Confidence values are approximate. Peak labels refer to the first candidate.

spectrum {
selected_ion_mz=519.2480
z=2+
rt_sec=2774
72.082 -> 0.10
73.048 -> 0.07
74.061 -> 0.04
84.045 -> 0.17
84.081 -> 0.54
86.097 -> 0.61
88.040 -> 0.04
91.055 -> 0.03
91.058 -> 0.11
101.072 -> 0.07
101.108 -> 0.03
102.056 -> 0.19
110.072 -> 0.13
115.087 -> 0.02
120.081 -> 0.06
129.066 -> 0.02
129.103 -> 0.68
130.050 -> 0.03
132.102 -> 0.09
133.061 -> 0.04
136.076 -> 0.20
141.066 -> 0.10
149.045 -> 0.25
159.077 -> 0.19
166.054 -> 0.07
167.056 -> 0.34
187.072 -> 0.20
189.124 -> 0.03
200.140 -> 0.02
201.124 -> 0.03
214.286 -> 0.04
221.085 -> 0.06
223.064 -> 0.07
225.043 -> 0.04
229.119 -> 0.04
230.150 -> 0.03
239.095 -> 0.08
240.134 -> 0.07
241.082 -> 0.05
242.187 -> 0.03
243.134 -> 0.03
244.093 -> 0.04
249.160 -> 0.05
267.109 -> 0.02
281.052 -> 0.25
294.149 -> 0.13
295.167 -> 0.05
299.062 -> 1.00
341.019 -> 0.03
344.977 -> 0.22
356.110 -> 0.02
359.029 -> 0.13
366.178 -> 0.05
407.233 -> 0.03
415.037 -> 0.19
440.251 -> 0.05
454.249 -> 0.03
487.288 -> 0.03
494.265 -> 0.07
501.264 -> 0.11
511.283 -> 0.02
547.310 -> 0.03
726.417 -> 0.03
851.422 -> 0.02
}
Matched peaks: y1+ +M[Oxidation] = 166.054 | y2+ +K = 294.149 | y3+ +I = 407.233 | y4+ +S = 494.265 | y7+ +EDL = 851.422 | b2+ +GE = 187.072 | y2-CH4SO+ = 230.150 | a2+ = 159.077 | Imm-E-H2O = 84.045 | Imm-K-NH3 = 84.081 | Imm-L/I = 86.097 | Imm-D = 88.040 | Imm-K = 101.108 | Imm-E = 102.056
Proposed peptide: GEEDLSIKM[Oxidation]
Probability correct: 99%
PTMs: oxidation on M9
Elemental formula: C42H72N10O18S
Theoretical neutral mass: 1036.4747 Da
Mass error: +6.5 ppm
Protein match: [Pyruvate dehydrogenase (acetyl-transferring)] kinase isozyme 2, mitochondrial (PDK2, Q15119)
Position in protein: 280-288
Protein's organism: Homo sapiens
Neutral mass: 1036.481 Da

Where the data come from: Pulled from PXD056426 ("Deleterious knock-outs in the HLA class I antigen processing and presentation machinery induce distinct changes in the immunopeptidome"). The sample originates from Homo sapiens. Recorded for this sample: strain: HAP1; material: cultured cells; extract: HLA class I immunopeptides (W6/32 immunoprecipitation). Note that the peptides were measured with no protease digestion. Acquisition details: instrument Q Exactive HF, fragmentation HCD.